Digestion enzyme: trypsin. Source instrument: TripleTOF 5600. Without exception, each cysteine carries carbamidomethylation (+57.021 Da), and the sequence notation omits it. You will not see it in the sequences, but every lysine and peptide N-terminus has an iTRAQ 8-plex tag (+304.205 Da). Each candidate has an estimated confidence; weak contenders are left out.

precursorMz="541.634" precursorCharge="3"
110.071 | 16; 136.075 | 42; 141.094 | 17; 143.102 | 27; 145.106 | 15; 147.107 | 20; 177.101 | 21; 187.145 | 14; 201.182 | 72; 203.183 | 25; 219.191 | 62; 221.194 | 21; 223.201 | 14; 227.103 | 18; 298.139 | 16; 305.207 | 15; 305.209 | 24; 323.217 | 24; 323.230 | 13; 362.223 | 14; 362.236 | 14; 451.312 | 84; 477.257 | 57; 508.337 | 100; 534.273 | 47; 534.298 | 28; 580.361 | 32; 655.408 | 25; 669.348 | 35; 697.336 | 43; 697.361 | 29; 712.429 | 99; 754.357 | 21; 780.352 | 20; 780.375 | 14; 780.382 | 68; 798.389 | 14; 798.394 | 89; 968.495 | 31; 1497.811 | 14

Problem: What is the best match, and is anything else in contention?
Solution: GDGYTIGFGK
Estimated confidence: 99%

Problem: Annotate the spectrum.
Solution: y2 (508.337), y4 (712.429), b5 (798.394), y1 (451.312), b5-H2O (780.382), b2 (477.257), b3 (534.273), b4 (697.336), Y immonium (136.075), a4 (669.348), b7 (968.495), y3 (655.408), whole tag (305.209), b1 (362.236)

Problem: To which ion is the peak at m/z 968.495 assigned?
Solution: At m/z 968.495 the ion is b7, which denotes the first 7 residues (GDGYTIG), charge 1+.

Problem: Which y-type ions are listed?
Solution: y1, y2, y3 and y4.

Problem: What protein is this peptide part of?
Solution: fumarylacetoacetase (Ahy_B04g069550, A0A444ZCX7), residues 486 to 495; the same sequence is also encoded elsewhere (other genes: 1).